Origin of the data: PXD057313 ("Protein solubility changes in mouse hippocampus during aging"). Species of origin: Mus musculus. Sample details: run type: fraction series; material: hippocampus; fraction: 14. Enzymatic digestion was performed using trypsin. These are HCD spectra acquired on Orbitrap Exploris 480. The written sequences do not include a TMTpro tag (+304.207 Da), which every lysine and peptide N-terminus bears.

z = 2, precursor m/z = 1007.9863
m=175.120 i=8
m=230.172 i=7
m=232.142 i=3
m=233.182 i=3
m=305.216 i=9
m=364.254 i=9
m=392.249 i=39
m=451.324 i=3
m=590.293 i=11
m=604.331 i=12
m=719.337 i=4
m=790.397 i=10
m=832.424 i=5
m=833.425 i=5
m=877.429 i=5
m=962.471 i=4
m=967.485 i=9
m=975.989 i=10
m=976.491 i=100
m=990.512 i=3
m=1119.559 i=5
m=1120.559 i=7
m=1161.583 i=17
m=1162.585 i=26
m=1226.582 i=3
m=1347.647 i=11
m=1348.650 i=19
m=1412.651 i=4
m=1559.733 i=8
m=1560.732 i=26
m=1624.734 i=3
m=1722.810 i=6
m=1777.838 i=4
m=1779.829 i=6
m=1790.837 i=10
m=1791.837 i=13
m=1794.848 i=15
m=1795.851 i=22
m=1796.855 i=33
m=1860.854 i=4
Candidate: SPDADSIEIEGTSSM(ox)R
Assignment confidence: 90%
PTMs: oxidation on M15
Formula: C75[13C]7H136N20[15N]2O34S
Monoisotopic mass: 2013.9486 Da
Precursor error: +4.7 ppm
Share of listed intensity explained: 34%
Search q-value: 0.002
Protein: Neurocan core protein (Ncan, P55066)
Position in protein: 710-725
Organism: Mus musculus
Measured neutral mass: 2013.958 Da
Order not fixed by the main ion series: P2-D3, A4-D5, I9-M15
Fragment ions: 392.249 (b1), 1161.583 (y11-CH4SO), 604.331 (b3), 590.293 (y6-CH4SO), 1347.647 (y13-CH4SO), 975.989 (precursor-CH4SO 2+), 790.397 (b5), 364.254 (a1), 305.216 (tag ion), 175.120 (y1), 1559.733 (y15-CH4SO), 833.425 (y8-CH4SO isotope), 877.429 (b6), 832.424 (y8-CH4SO), 1119.559 (b8), 719.337 (y7-CH4SO), 990.512 (b7)